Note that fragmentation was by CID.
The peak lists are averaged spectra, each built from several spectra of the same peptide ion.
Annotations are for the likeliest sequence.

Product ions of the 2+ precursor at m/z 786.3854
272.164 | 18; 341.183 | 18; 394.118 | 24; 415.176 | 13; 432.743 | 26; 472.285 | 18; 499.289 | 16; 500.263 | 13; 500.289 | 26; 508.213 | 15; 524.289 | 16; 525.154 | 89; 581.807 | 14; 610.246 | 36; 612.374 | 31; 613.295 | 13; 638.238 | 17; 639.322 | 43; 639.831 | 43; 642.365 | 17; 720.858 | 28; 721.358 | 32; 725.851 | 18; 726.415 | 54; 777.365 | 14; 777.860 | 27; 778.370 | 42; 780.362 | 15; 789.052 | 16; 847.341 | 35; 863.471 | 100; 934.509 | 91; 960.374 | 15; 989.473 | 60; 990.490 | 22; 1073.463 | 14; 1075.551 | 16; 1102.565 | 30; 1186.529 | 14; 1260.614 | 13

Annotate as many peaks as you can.
y2 272.16 | y4 499.29 | y5 612.37 | y6 726.42 | y7 863.47 | y8 934.51 | y9++ 524.29 | y10++ 581.81 | y11++ 639.32 | y12++ 720.86 | b4 525.15 | b5 638.24 | b8 960.37 | b9 1073.46 | b10 1186.53 | y11-NH3 1260.61 | a5 610.25 | p-H2O++ 777.37 | p-NH3++ 777.86 | internal-YDD 394.12 | internal-DDIA 415.18 | y11++ isotope 639.83 | y12++ isotope 721.36 | p-NH3++ isotope 778.37

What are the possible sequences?
MYDDIAHNILNPR (confidence 99%)